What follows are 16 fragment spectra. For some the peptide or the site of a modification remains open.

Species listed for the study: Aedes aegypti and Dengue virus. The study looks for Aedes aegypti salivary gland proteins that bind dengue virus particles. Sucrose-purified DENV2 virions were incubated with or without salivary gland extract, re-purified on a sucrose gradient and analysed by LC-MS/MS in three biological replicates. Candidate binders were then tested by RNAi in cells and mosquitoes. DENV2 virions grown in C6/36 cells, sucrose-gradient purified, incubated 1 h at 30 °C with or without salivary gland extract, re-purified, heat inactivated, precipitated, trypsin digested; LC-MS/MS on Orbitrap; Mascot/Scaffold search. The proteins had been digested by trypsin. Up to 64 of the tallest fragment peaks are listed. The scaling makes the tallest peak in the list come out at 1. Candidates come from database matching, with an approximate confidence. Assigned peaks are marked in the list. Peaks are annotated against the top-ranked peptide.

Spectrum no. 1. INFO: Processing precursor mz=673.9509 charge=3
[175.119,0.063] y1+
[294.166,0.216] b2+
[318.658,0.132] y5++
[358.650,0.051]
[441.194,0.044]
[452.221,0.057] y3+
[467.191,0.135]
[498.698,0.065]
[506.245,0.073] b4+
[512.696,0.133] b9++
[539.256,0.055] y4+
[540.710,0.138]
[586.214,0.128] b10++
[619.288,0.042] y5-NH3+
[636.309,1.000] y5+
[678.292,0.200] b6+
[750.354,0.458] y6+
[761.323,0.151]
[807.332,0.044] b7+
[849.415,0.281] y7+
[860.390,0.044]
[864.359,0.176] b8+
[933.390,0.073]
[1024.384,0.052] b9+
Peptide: RHPDGDEGC[Carbamidomethyl]M[Oxidation]VNPSYNR
Confidence in the match: secure
Also possible: n/a
Calculated monoisotopic mass: 2018.8323 Da
Matched intensity: 82%
Neutral mass: 2018.831 Da

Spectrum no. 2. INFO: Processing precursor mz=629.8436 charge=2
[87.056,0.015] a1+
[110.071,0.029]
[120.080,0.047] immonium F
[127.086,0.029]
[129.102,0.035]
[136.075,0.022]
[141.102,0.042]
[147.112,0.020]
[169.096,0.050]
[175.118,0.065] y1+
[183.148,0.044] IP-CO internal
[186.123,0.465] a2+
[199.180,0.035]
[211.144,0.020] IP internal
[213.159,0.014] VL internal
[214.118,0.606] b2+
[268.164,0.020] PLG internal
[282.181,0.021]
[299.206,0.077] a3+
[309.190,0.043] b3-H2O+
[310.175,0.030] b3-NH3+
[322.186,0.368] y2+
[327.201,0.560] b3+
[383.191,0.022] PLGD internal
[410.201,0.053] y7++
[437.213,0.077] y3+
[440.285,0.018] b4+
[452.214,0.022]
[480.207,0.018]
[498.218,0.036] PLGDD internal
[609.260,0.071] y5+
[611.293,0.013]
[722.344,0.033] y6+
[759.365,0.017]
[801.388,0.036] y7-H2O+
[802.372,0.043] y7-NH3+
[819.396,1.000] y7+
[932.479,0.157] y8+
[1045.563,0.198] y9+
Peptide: NVLIPLGDDFR
Confidence in the match: secure
Also possible: n/a
Calculated monoisotopic mass: 1257.6717 Da
Matched intensity: 92%
Neutral mass: 1257.673 Da

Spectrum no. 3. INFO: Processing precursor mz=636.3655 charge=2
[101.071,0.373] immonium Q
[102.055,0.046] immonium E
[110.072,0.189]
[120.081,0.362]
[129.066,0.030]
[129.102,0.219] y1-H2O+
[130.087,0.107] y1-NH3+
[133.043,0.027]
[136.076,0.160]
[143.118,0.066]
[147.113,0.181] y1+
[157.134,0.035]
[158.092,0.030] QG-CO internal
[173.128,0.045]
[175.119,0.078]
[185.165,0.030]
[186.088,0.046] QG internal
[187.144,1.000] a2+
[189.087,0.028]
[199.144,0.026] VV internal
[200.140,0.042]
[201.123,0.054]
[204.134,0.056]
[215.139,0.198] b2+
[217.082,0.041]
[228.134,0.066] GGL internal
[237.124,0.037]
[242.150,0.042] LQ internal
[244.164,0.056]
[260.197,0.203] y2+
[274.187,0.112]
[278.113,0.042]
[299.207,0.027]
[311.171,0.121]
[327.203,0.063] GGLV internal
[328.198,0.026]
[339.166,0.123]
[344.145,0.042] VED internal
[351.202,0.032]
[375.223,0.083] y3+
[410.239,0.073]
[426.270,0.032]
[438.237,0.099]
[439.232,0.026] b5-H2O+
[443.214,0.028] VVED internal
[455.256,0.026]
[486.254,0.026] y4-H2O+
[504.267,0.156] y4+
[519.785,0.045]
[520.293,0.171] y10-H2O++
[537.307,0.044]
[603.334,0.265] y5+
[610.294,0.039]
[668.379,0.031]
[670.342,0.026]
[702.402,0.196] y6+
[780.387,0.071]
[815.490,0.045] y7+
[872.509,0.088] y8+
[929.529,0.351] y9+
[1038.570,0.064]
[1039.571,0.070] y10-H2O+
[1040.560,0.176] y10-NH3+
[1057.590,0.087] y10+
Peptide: TLQGGLVVEDLK
Confidence in the match: secure
Also possible: n/a
Calculated monoisotopic mass: 1270.7133 Da
Matched intensity: 65%
Neutral mass: 1270.716 Da

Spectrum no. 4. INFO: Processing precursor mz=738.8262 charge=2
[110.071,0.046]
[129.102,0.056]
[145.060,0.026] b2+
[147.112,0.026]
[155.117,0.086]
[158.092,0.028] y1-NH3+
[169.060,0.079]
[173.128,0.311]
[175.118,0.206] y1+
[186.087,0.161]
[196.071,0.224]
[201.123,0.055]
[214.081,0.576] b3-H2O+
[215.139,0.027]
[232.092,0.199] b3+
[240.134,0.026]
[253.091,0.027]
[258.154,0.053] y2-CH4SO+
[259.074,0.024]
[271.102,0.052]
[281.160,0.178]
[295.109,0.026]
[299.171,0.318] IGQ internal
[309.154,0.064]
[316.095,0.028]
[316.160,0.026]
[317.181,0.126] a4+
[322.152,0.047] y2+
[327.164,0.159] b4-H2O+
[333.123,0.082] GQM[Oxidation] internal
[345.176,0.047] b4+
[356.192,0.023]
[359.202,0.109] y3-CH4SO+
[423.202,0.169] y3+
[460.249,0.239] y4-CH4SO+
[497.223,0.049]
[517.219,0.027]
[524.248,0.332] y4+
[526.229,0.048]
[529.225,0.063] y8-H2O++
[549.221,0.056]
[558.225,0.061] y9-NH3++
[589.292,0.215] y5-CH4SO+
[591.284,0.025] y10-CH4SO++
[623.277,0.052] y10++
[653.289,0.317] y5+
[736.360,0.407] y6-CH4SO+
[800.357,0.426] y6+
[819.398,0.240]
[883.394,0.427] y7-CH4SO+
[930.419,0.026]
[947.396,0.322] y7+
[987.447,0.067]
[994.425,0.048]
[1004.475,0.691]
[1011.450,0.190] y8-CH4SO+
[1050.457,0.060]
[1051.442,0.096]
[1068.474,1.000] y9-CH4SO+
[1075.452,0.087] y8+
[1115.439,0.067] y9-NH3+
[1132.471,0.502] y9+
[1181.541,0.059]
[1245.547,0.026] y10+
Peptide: GSSIGQM[Oxidation]FETTM[Oxidation]R
Confidence in the match: secure
Also possible: n/a
Calculated monoisotopic mass: 1475.6385 Da
Matched intensity: 70%
Neutral mass: 1475.638 Da

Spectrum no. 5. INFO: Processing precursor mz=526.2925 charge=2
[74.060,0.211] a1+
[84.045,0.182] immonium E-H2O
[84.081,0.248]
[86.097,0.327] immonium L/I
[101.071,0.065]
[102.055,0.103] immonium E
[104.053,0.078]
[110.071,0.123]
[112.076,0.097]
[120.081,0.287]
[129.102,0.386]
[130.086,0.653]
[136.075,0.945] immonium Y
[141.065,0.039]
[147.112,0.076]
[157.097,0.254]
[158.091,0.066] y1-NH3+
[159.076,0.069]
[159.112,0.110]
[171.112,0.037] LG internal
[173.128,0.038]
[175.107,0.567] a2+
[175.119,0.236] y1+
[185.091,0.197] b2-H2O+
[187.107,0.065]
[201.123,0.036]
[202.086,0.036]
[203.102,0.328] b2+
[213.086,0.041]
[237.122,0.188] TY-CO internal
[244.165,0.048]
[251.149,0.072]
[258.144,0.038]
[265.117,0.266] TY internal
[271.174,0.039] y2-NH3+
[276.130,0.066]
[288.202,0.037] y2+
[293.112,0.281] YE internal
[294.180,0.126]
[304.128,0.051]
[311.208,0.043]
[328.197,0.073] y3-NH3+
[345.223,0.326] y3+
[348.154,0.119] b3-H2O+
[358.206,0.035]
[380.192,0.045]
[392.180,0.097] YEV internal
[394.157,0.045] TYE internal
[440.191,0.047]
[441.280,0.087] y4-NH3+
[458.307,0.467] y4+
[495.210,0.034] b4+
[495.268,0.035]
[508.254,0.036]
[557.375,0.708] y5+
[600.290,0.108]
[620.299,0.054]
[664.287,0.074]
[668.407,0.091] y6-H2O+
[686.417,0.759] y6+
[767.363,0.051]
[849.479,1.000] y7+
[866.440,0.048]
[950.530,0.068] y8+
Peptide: TTYEVLGLR
Confidence in the match: secure
Also possible: n/a
Calculated monoisotopic mass: 1050.5710 Da
Matched intensity: 68%
Neutral mass: 1050.570 Da

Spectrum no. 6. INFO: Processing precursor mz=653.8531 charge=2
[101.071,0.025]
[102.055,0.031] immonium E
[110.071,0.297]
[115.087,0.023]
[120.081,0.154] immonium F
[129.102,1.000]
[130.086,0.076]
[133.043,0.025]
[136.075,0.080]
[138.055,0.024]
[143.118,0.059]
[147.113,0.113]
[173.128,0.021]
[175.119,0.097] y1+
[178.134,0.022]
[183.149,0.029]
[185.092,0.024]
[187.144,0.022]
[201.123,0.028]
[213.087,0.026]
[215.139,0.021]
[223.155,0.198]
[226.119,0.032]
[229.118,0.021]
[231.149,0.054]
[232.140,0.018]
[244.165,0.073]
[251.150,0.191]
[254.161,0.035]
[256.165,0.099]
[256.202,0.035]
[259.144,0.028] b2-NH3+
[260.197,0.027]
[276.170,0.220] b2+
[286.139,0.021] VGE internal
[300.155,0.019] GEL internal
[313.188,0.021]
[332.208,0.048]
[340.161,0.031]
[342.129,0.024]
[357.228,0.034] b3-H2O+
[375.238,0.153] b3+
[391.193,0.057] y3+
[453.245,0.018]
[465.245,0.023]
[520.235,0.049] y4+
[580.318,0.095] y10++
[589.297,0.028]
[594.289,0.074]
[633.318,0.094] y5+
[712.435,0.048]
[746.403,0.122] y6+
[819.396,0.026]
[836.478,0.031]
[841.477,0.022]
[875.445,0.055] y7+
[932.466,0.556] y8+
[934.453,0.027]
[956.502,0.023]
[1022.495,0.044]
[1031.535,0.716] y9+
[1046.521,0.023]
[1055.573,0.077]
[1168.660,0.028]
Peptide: FKVGELIESER
Confidence in the match: secure
Also possible: n/a
Calculated monoisotopic mass: 1305.6929 Da
Matched intensity: 43%
Neutral mass: 1305.692 Da

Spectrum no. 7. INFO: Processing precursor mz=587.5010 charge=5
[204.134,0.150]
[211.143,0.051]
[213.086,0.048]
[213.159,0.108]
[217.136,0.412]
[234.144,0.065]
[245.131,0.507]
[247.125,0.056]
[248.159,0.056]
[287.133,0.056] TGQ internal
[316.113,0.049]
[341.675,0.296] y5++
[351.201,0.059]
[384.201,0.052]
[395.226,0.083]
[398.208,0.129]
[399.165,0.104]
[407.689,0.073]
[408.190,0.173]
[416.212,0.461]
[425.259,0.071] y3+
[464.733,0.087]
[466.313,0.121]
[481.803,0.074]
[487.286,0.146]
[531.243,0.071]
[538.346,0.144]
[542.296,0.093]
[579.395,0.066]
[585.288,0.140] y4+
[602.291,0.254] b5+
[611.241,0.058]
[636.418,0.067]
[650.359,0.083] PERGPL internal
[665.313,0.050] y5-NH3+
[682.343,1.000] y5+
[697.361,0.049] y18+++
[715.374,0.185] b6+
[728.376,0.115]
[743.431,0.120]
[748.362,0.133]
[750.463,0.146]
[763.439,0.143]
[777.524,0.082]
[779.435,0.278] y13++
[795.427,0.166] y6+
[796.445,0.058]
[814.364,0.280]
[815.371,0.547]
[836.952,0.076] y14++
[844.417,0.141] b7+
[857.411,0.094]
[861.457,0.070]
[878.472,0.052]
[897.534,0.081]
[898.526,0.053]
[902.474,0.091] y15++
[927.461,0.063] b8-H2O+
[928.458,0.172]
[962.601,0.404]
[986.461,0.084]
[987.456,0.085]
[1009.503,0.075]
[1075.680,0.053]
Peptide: KTWADLETGQMDPERGPLILPC[Carbamidomethyl]LHR
Confidence in the match: probable
Also possible: n/a
Calculated monoisotopic mass: 2932.4688 Da
Matched intensity: 32%
Neutral mass: 2932.469 Da

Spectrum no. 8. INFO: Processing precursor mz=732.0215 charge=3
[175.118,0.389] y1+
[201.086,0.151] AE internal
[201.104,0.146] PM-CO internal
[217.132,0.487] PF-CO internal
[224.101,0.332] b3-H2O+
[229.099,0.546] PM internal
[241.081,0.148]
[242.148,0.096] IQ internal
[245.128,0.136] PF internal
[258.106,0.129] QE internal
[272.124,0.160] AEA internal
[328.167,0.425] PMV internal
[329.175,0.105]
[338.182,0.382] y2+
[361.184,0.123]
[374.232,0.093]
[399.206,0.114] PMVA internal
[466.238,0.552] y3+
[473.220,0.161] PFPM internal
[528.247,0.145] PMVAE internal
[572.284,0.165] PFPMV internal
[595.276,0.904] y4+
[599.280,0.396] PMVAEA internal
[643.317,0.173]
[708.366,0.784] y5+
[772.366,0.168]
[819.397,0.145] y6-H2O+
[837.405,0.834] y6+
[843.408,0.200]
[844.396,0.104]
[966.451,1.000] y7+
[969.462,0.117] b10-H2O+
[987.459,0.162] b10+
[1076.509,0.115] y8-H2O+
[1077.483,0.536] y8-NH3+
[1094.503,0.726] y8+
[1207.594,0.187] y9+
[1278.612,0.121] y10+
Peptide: GSPFPMVAEAIQEELEQYR
Confidence in the match: secure
Also possible: n/a
Calculated monoisotopic mass: 2193.0412 Da
Matched intensity: 90%
Neutral mass: 2193.043 Da

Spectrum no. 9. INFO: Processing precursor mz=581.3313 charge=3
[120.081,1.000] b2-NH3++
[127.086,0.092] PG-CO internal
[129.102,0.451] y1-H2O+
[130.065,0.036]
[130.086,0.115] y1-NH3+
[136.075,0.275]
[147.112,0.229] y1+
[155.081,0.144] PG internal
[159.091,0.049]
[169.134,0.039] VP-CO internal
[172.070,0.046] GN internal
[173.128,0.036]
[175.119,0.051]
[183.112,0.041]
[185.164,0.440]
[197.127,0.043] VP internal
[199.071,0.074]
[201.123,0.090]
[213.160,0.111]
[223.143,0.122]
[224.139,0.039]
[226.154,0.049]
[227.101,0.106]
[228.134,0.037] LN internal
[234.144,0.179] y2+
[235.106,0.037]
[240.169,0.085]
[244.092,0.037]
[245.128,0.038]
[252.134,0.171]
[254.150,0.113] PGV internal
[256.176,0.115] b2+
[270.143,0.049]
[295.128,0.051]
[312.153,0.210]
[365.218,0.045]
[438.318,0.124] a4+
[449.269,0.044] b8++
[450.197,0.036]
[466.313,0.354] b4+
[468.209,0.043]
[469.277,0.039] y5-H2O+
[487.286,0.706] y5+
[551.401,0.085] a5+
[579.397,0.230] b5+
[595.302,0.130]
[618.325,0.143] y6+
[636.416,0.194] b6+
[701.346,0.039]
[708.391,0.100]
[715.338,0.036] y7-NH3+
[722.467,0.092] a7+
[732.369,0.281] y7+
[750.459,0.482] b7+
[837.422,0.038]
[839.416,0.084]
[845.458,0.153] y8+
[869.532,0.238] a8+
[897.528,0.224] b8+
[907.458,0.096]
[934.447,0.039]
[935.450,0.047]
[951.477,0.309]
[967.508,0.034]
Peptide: RVPILGNFLNMPGVSK
Confidence in the match: secure
Also possible: n/a
Calculated monoisotopic mass: 1740.9709 Da
Matched intensity: 65%
Neutral mass: 1740.972 Da

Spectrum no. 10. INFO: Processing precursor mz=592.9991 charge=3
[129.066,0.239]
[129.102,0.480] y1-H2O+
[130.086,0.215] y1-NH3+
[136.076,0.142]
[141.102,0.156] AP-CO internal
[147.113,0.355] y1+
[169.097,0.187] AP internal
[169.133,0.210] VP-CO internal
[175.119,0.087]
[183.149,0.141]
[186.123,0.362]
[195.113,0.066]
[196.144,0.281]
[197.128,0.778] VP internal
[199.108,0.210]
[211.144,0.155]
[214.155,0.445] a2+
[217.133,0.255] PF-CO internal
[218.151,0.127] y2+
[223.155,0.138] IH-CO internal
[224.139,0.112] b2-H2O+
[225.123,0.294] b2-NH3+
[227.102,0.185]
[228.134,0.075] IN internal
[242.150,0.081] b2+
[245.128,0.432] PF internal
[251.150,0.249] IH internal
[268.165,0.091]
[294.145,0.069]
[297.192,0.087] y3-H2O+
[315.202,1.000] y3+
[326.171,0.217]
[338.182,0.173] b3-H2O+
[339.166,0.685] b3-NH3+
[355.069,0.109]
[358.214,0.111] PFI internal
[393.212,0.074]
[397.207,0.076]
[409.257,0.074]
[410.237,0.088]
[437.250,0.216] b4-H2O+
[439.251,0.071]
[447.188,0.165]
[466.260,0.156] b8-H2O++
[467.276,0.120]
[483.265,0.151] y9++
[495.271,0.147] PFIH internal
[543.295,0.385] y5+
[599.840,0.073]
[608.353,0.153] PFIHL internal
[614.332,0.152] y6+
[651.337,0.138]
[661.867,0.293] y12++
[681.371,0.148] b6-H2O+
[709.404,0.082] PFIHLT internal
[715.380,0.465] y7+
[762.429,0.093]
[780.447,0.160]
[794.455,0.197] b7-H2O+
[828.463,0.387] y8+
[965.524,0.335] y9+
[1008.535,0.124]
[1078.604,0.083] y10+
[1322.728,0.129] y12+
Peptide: QINVPFIHLTAPMPAK
Confidence in the match: secure
Also possible: n/a
Calculated monoisotopic mass: 1775.9756 Da
Matched intensity: 74%
Neutral mass: 1775.975 Da

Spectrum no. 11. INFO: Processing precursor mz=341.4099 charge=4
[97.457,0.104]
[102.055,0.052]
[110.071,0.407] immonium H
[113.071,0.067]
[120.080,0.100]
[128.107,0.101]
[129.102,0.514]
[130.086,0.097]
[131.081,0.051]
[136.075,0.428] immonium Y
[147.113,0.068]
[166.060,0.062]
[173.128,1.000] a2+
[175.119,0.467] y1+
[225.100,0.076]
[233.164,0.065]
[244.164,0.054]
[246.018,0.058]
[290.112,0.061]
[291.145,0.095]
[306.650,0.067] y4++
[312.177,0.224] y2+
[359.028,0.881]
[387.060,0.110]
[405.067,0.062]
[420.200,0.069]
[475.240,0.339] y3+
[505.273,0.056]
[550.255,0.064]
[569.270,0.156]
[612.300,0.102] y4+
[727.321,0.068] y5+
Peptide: SITGNYDHYHR
Confidence in the match: secure
Also possible: n/a
Calculated monoisotopic mass: 1361.6113 Da
Matched intensity: 51%
Neutral mass: 1361.610 Da

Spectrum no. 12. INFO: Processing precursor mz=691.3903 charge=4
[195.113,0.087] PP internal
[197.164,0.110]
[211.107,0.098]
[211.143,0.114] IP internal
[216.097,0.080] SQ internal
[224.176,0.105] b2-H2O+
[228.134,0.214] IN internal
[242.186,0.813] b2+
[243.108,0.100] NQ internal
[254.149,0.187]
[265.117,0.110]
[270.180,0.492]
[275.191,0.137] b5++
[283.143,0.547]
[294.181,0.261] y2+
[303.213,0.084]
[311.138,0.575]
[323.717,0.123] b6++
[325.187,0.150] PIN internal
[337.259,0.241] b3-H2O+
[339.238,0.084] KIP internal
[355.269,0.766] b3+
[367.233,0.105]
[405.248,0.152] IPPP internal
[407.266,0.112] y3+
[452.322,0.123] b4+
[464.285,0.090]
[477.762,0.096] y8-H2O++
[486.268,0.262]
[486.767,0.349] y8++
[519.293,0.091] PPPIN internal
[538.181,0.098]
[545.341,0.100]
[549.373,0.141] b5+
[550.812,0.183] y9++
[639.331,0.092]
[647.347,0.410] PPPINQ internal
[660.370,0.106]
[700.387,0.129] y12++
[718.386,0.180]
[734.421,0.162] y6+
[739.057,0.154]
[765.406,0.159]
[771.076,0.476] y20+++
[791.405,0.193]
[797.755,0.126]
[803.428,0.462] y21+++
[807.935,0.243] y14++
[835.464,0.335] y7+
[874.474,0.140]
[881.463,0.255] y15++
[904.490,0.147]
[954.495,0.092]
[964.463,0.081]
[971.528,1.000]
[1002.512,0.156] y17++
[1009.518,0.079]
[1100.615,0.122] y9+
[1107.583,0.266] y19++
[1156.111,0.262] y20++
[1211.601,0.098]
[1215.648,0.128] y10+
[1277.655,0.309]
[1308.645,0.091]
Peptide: LKIPPPINQFSQALDKHTAQQLFK
Confidence in the match: secure
Also possible: n/a
Calculated monoisotopic mass: 2761.5279 Da
Matched intensity: 57%
Neutral mass: 2761.532 Da

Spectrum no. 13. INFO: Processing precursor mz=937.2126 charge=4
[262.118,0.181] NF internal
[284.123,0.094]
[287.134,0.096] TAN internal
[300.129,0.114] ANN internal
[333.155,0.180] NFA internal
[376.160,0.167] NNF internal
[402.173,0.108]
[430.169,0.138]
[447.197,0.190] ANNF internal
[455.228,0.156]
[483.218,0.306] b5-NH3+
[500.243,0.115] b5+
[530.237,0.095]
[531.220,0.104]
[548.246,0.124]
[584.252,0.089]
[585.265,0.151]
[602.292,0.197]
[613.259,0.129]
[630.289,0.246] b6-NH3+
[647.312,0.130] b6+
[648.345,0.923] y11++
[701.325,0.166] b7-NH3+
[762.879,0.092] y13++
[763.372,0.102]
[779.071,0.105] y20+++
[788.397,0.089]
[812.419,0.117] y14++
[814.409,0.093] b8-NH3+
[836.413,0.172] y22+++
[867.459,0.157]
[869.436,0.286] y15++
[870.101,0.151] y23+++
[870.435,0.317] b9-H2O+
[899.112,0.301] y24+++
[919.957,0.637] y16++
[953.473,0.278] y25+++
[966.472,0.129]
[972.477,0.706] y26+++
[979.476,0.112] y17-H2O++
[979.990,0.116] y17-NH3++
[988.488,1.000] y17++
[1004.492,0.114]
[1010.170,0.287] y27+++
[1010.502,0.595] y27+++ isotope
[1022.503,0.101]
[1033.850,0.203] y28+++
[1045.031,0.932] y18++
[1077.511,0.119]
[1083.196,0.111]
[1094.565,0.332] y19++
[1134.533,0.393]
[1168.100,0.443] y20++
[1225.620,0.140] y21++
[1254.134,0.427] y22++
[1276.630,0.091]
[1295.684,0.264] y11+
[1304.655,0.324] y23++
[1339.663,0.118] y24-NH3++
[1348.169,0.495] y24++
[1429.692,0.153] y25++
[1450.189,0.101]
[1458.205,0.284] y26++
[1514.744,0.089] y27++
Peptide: VTANNFALGYSTGDFVLHTNVNDGREFGGLIYQR
Confidence in the match: secure
Also possible: n/a
Calculated monoisotopic mass: 3744.8285 Da
Matched intensity: 81%
Neutral mass: 3744.821 Da

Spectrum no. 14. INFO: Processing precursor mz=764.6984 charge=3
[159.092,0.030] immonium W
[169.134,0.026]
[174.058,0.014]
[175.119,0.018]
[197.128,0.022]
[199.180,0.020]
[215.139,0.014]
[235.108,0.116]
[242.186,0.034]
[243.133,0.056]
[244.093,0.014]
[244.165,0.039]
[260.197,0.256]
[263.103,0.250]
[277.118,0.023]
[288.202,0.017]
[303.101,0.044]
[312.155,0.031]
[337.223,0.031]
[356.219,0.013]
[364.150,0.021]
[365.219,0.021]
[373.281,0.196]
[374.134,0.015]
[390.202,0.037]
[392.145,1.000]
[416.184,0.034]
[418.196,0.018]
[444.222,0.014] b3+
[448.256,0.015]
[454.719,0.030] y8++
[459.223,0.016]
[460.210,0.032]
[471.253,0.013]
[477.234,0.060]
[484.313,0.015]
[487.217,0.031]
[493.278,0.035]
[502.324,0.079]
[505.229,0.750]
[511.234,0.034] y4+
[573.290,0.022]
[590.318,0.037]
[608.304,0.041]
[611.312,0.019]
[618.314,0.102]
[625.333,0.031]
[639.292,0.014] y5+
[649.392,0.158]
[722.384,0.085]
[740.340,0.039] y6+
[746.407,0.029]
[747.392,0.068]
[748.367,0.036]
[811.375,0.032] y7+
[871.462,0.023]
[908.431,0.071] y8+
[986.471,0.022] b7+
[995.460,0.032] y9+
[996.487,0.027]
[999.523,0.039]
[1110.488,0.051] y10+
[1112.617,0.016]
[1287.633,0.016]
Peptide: WKEWINEPVDSPATQC[Carbamidomethyl]FGK
Confidence in the match: probable
Also possible: n/a
Calculated monoisotopic mass: 2291.0681 Da
Matched intensity: 8%
Neutral mass: 2291.073 Da

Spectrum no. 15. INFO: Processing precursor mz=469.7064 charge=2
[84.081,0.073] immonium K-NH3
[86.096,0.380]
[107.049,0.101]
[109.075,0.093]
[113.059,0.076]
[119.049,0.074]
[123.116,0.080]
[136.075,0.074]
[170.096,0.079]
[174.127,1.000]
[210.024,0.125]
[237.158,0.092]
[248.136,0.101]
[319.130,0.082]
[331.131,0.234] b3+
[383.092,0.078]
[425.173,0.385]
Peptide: QDSTEGSSK
Confidence in the match: uncertain
Also possible: n/a
Neutral mass: 937.398 Da

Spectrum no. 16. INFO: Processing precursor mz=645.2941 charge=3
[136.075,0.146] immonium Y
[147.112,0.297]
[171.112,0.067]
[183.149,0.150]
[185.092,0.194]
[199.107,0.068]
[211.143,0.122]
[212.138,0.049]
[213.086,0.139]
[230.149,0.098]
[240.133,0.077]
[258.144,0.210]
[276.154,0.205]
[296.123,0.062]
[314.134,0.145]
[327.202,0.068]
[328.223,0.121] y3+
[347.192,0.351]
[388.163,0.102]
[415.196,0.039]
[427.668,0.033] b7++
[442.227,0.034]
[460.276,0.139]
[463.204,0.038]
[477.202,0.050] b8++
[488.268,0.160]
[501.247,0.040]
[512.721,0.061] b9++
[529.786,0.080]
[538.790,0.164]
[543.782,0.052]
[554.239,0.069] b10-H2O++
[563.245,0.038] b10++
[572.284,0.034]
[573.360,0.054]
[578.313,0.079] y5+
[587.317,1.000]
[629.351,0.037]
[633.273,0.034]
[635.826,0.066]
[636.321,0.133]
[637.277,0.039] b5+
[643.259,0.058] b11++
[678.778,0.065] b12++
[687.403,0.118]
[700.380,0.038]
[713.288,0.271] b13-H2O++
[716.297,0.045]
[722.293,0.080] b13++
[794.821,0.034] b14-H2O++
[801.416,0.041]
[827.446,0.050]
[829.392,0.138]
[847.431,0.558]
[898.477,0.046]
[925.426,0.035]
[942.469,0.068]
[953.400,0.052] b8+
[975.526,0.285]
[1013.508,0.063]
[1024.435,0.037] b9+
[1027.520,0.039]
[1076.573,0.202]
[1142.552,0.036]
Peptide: NRDNHC[Carbamidomethyl]GVATC[Carbamidomethyl]ASYPLV
Confidence in the match: secure
Also possible: n/a
Calculated monoisotopic mass: 1932.8571 Da
Matched intensity: 16%
Neutral mass: 1932.860 Da